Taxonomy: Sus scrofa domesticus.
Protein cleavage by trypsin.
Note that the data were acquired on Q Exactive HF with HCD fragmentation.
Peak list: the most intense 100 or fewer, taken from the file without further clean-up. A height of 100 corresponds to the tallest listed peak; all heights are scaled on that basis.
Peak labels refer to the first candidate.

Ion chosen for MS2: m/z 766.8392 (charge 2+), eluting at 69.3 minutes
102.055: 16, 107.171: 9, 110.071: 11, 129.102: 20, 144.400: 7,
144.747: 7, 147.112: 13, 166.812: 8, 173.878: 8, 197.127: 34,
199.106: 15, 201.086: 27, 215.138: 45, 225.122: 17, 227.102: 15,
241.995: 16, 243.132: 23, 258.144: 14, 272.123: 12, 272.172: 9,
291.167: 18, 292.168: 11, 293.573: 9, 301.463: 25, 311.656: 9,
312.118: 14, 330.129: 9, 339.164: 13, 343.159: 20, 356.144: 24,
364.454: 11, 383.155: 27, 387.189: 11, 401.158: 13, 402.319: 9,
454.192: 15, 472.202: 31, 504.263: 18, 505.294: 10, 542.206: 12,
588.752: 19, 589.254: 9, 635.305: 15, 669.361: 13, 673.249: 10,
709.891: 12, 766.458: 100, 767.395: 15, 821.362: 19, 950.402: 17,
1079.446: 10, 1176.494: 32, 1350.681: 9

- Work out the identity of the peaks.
  102.055 = a1 | 129.102 = y1-H2O | 147.112 = y1 | 215.138 = a2 | 225.122 = b2-H2O | 243.132 = b2 | 258.144 = y2-H2O | 339.164 = b3-H2O | 356.144 = internal-PEE | 387.189 = y3-H2O | 504.263 = y4 | 542.206 = internal-PEEGE | 588.752 = y10²⁺ | 589.254 = y10²⁺+i | 635.305 = y5 | 821.362 = y7 | 950.402 = y8 | 1079.446 = y9 | 1176.494 = y10

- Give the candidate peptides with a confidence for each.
  ELNPEEGEMVEEK
Confidence: firm, 99%

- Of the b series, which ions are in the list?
  b2.